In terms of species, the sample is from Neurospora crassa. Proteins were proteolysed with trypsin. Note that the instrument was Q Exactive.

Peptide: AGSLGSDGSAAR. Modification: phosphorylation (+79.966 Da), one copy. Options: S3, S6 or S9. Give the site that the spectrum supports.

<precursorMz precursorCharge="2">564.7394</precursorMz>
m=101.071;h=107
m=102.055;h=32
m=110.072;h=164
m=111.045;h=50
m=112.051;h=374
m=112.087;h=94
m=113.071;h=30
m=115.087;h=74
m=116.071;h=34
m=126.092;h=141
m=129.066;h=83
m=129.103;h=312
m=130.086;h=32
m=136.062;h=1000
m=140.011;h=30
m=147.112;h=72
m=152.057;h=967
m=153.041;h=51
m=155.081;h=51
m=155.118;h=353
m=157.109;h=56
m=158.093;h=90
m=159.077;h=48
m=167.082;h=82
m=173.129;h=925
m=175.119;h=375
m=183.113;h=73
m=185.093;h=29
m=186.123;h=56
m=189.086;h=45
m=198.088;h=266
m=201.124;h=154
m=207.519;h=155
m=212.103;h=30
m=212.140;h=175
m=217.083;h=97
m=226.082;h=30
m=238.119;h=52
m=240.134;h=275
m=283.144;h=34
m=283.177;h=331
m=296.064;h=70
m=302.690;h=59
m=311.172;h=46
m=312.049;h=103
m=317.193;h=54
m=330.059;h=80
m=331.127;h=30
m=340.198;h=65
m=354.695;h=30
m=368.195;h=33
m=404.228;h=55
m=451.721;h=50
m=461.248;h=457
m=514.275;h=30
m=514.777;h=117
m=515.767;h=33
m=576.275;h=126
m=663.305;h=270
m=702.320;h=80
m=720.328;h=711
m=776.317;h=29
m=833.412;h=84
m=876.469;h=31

Fits S3, not S6: y7 at 663.305, y8 at 720.328 and y9 at 833.412. The observation of y5 at 461.248, y7 at 663.305 and y8 at 720.328 is consistent with S3 and inconsistent with S9. The modification is on S3: AGS[Phospho]LGSDGSAAR.

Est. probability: 99%
What each peak is: a2 = 101.071 | R-17 immonium = 112.087 | b2 = 129.066 | y1-18 = 157.109 | y1-17 = 158.093 | y1 = 175.119 | b3-98 = 198.088 | b3 = 296.064 | b4-98 = 311.172 | y3 = 317.193 | internal DGSA = 331.127 | b5-98 = 368.195 | y4 = 404.228 | y10-98^2+ = 451.721 | y5 = 461.248 | y6 = 576.275 | y7 = 663.305 | y8-18 = 702.320 | y8 = 720.328 | y9 = 833.412